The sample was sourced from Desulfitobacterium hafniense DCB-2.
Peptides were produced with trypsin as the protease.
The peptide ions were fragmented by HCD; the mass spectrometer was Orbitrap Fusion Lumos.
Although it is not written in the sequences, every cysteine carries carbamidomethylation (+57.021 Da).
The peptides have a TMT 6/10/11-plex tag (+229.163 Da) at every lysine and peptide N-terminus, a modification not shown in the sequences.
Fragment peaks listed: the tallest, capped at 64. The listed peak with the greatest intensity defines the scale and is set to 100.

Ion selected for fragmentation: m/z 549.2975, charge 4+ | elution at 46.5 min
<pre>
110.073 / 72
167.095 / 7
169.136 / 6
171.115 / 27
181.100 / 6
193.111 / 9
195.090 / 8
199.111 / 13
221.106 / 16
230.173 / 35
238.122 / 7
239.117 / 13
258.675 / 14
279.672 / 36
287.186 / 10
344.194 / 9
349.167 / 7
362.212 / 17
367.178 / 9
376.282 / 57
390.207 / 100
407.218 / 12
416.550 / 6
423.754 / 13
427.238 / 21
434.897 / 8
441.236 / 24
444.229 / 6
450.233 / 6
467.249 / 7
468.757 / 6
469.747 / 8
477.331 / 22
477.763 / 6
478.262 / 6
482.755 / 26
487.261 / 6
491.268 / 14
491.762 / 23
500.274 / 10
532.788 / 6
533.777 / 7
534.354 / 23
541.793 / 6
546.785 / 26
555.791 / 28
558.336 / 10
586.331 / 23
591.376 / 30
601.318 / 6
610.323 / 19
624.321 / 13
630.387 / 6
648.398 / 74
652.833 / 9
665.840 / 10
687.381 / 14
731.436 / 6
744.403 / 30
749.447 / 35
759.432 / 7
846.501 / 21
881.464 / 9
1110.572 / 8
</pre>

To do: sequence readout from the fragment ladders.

Precursor: m/z 549.2975; charge: 4+; neutral mass: 2193.161 Da.

y series (read from the C-terminus; start 19.018, water plus a proton):
y1 376.282: +357.264 = K(+229.16)
y2 477.331: +101.049 = T
y3 534.354: +57.023 = G
y4 591.376: +57.022 = G
y5 648.398: +57.022 = G
y6 749.447: +101.049 = T
y7 846.501: +97.054 = P
Last y ion to MH+: 1347.67 = an unresolved gap

b ladder, read from the N-terminal end, beginning with a proton (1.007):
b1 390.207: +389.200 = C(+57.02) with the terminal +229.16
b2 487.261: +97.054 = P
b3 586.331: +99.070 = V
b4 687.381: +101.050 = T
b5 744.403: +57.022 = G
b6 881.464: +137.061 = H
b8 1110.572: +229.108 = a gap consistent with Q + T

Given the precursor mass, the b ion at 1110.572 and the y ion at 846.501 break bonds that are 238.10 apart: a gap consistent with H + T

So far the sequence reads CPVTGH[gap 229.108][gap 238.10]PTGGGTK, with masses in place of the unread parts.

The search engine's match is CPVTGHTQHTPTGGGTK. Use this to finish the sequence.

229.108: TQ, 229.106 by calculation
238.10: HT, 238.107 by calculation
Calculated mass 2193.137 Da; observed 2193.161 Da.

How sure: almost certain
Marked peaks:
imm. H	110.073
int GH-CO	167.095
int TP-CO	171.115
int TP-H2O	181.100
int GH	195.090
int TP	199.111
int HT-H2O	221.106
cleaved tag	230.173
int HT	239.117
y_3-H2O^2	258.675
y_4-H2O^2	287.186
int HTQ-H2O	349.167
a_1	362.212
int HTQ	367.178
y_1	376.282
b_1	390.207
b_9^3	416.550
y_7^2	423.754
b_6^2	441.236
b_10^3	450.233
y_2	477.331
b_7-H2O^2	482.755
b_2	487.261
b_7^2	491.762
y_3	534.354
b_8-H2O^2	546.785
b_8^2	555.791
a_3	558.336
b_3	586.331
y_4	591.376
b_9^2	624.321
y_5-H2O	630.387
y_5	648.398
b_10-H2O^2	665.840
b_4	687.381
y_6-H2O	731.436
b_5	744.403
y_6	749.447
y_7	846.501
b_6	881.464
b_8	1110.572